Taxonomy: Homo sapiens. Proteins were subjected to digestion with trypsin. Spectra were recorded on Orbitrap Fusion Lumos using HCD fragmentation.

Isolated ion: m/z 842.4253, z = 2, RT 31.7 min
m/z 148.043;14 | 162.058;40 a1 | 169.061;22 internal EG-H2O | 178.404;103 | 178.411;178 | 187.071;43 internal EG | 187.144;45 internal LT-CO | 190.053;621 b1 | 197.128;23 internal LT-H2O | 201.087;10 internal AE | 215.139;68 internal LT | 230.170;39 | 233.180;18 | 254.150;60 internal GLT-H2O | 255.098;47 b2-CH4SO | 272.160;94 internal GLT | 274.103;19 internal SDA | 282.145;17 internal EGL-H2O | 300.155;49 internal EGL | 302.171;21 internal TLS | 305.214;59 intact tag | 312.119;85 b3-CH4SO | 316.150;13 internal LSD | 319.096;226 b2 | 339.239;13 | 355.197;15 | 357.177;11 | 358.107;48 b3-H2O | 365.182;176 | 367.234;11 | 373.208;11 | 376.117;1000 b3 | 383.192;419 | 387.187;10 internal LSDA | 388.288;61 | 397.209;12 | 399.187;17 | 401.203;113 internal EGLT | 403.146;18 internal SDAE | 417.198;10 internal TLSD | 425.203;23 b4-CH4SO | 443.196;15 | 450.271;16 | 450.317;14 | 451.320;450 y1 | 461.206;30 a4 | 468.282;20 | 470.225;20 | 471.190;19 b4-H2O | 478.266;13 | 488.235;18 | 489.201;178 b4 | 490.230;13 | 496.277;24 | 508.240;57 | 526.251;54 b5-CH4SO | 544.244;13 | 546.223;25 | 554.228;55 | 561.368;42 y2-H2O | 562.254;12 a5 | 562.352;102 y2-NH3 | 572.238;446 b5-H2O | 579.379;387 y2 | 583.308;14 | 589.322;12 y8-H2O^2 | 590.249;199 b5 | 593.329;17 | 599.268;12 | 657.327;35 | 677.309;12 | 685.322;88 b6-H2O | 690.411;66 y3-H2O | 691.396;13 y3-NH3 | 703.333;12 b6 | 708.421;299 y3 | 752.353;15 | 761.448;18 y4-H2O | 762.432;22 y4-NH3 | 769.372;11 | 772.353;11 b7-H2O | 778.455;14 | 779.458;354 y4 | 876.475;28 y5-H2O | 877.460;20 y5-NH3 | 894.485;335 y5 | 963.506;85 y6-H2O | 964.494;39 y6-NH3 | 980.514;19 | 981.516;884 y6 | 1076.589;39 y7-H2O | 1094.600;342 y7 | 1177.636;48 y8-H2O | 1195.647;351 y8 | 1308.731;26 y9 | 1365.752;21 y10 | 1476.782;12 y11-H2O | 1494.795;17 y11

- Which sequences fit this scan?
  [Acetyl]-M[Oxidation]EGLTLSDAEQK[TMTpro] (prob. 0.99)

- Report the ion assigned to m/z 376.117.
  You are looking at b3 at m/z 376.117, which corresponds to the first 3 residues (MEG), charge 1+.

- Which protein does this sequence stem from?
  RalBP1-associated Eps domain-containing protein 1 (REPS1, Q96D71), residues 1 to 12.

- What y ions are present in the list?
  y1, y2, y3, y4, y5, y6, y7, y8, y9, y10 and y11.

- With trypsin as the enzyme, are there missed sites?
  Zero.